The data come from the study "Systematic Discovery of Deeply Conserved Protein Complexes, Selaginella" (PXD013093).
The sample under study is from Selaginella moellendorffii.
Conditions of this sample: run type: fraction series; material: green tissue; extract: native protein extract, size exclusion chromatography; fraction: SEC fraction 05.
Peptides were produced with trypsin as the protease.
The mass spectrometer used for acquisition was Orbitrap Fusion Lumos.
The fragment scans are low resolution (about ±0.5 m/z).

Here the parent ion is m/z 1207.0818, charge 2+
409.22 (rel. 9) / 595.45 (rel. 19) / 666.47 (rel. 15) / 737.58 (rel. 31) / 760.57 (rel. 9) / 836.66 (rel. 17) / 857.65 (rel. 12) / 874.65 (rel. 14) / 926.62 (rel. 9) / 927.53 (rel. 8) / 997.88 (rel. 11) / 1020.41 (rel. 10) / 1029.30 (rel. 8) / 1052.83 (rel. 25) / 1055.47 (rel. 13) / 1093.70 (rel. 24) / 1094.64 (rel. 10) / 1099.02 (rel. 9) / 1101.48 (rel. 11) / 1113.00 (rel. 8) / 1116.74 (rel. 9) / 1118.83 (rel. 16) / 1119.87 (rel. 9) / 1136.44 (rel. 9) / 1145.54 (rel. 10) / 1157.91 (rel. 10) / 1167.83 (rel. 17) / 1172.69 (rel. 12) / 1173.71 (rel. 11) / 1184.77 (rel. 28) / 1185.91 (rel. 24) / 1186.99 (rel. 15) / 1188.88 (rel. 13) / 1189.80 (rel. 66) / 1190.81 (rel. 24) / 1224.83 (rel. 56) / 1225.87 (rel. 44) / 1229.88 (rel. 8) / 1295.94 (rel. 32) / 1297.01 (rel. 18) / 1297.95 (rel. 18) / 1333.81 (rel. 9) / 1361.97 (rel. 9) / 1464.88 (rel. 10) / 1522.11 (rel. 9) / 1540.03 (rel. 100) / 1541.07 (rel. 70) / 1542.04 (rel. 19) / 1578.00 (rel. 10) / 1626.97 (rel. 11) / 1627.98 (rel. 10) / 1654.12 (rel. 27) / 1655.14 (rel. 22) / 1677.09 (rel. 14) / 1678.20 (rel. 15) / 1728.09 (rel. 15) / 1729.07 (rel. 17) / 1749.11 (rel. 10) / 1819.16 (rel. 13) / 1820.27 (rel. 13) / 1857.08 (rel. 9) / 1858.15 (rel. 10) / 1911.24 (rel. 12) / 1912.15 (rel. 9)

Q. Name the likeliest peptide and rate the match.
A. VQFQEQNPFAGDSEVAASVAYR (0.90)

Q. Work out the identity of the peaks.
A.
mz,ion
409.22,y3+
595.45,y5+
666.47,y6+
737.58,y7+
836.66,y8+
1052.83,y10+
1167.83,y11+
1224.83,y12+
1295.94,y13+
1540.03,y15+
1654.12,y16+
1911.24,y18+
1020.41,y19++
1093.70,y20++
1157.91,y21++
760.57,b6+
874.65,b7+
1118.83,b9+
1189.80,b10+
1361.97,b12+
1578.00,b14+
1677.09,b15+
1819.16,b17+
857.65,b7-NH3+
1172.69,b10-NH3+
1229.88,b11-NH3+
1119.87,b9+ isotope
1173.71,b10-NH3+ isotope
1190.81,b10+ isotope
1225.87,y12+ isotope
1297.01,y13+ isotope
1541.07,y15+ isotope
1655.14,y16+ isotope
1678.20,b15+ isotope
1820.27,b17+ isotope
1912.15,y18+ isotope

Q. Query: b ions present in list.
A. b6, b7, b9, b10, b12, b14, b15 and b17.

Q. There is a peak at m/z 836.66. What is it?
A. At m/z 836.66 the ion is y8+, which denotes the last 8 residues (VAASVAYR), charge 1+.